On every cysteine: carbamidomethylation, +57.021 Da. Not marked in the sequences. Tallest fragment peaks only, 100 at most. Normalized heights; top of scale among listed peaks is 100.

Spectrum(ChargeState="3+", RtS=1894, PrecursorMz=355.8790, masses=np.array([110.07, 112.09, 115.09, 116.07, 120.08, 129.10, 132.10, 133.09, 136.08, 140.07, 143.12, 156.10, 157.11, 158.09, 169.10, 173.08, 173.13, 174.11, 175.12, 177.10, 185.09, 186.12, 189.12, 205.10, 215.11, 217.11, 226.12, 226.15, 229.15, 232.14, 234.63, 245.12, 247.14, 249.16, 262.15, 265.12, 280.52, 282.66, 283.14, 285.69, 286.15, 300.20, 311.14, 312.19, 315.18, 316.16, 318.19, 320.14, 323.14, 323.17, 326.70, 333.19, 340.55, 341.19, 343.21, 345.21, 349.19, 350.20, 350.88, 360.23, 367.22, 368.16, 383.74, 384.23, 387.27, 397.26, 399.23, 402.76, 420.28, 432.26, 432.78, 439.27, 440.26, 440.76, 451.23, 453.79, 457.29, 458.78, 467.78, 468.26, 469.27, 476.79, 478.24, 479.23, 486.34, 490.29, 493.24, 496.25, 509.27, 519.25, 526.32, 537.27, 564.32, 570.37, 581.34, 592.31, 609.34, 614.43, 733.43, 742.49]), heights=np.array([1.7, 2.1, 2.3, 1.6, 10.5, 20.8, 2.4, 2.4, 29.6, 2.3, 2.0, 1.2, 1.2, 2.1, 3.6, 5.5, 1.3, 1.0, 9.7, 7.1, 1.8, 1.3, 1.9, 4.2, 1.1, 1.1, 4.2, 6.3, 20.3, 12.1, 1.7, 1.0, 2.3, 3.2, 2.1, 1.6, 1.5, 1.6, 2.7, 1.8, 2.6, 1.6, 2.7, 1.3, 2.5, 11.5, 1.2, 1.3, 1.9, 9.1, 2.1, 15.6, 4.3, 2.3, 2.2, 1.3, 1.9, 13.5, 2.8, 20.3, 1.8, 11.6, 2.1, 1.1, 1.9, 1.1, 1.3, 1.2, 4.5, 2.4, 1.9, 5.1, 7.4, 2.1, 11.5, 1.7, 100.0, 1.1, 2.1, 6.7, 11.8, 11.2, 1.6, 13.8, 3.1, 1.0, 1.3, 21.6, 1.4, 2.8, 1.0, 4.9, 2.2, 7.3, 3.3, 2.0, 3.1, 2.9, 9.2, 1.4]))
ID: KGFYIPKGR - high
PTMs: none | Theoretical neutral mass: 1064.6131 Da | Order taken from the database: none
Fragment ions:
imm R-NH3	112.09
imm F	120.08
imm Y	136.08
y1-H2O	157.11
y1-NH3	158.09
b2-NH3	169.10
y1	175.12
int(GF-CO)	177.10
b2	186.12
int(GF)	205.10
y2-NH3	215.11
int(PK)	226.15
y4++	229.15
y2	232.14
int(FY-CO)	283.14
y5++	285.69
int(FY)	311.14
b3-H2O	315.18
b3-NH3	316.16
b3	333.19
y3-NH3	343.21
p-NH3+++	350.20
y3	360.23
y6++	367.22
int(GFY)	368.16
y4-NH3	440.26
y7++	440.76
y4	457.29
y8++	469.27
b4-H2O	478.24
b4-NH3	479.23
b4	496.25
y5	570.37
a5	581.34
b5-NH3	592.31
b5	609.34
y6	733.43

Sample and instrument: The biological material was derived from Homo sapiens. Sample details: strain: HCC1143; material: cells; extract: HLA class I bound peptides (immunoprecipitation); method: Q Exactive. Precursor fragmentation: HCD.